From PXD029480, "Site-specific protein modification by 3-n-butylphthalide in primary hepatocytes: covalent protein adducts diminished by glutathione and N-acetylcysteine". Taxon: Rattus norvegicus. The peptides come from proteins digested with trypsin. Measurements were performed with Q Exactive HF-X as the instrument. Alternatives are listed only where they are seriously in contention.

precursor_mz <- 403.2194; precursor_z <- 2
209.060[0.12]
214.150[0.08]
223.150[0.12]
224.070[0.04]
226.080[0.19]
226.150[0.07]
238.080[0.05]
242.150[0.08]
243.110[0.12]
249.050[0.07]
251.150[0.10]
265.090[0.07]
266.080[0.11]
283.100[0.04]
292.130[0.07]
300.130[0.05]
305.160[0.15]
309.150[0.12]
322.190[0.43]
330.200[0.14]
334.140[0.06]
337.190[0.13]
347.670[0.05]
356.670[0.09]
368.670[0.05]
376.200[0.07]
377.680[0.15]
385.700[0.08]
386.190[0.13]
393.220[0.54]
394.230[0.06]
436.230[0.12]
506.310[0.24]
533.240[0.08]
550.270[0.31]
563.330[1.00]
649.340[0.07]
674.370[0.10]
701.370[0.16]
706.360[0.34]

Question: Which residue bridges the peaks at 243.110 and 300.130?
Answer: The observed gap, 57.020, agrees with the residue mass of glycine (G), 57.021.

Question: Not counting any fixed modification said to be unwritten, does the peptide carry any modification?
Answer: No.

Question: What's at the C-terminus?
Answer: R = arginine.

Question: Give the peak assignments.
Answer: y5 563.330, y3 393.220, y2 322.190, y4 506.310, b2-NH3 226.080, y2-NH3 305.160, b2 243.110, y6-NH3 674.370, int. GLA 242.150, y3-NH3 376.200, b3 300.130, b3-NH3 283.100

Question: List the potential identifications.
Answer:
* NQGLAFR	very likely

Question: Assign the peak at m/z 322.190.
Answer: The m/z 322.190 peak is y2, meaning the last 2 residues (FR), charge 1+.

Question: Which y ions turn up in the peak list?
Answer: y2, y3, y4 and y5.

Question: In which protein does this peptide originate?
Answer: medium-chain acyl-CoA ligase (Acsm1, A0A0G2K125), residues 319 to 325 (shared; other genes: 1).

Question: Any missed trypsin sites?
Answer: There are none.